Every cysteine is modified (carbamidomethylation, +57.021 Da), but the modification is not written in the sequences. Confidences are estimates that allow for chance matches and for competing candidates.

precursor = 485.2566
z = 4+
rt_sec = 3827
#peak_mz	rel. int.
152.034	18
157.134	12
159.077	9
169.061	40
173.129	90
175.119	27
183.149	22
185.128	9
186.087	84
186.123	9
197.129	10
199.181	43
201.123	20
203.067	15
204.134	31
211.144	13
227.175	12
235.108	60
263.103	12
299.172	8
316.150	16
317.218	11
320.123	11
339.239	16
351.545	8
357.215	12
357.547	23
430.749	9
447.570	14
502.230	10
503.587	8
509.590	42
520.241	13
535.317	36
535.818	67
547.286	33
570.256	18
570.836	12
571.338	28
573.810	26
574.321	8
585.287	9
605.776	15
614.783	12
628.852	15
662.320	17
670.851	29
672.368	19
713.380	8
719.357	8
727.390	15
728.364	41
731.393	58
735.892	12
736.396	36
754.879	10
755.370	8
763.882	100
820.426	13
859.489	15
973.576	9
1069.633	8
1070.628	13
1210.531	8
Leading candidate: GQIIADGHSTDRGELALGK - very likely
Modifications: none
Formula: C81H136N26O29
Error: +0.3 ppm
Intensity explained: 35%
Bonds covered: 8 of 18
Protein match: DNA-directed RNA polymerase subunit beta (rpoB, O67762)
Position in protein: 864-882
Precursor neutral mass: 1936.997 Da
Residues whose order the peaks leave open: G1-Q2, G7-H8, S9-A16, G18-K19
Labelled peaks:
ion	m/z
b2-NH3	169.061
b2	186.087
y2-H2O	186.123
y2	204.134
b3	299.172
y3	317.218
y13^3	447.570
y15^3	509.590
y16^3	547.286
y11^2	573.810
y13^2	670.851
y14-H2O^2	719.357
y14^2	728.364
y15-H2O^2	754.879
y15-NH3^2	755.370
y15^2	763.882
y16^2	820.426
Looks chimeric with: TVDFGASDAPLKPEETKK [z=4] - b2 201.123, b3 316.150, b5 520.241, y6 731.393, y7 859.489, y9 1069.633

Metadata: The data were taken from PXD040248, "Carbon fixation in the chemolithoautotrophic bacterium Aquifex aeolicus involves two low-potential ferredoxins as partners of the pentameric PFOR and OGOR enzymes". The origin of the sample is Aquifex aeolicus. Sample conditions: strain: VF5; material: cells; medium: SME mineral medium with H2/CO2 and thiosulfate; time: late exponential phase; extract: soluble fraction. The enzyme used for digestion was trypsin. Tandem mass spectra were obtained on Q Exactive by means of HCD fragmentation.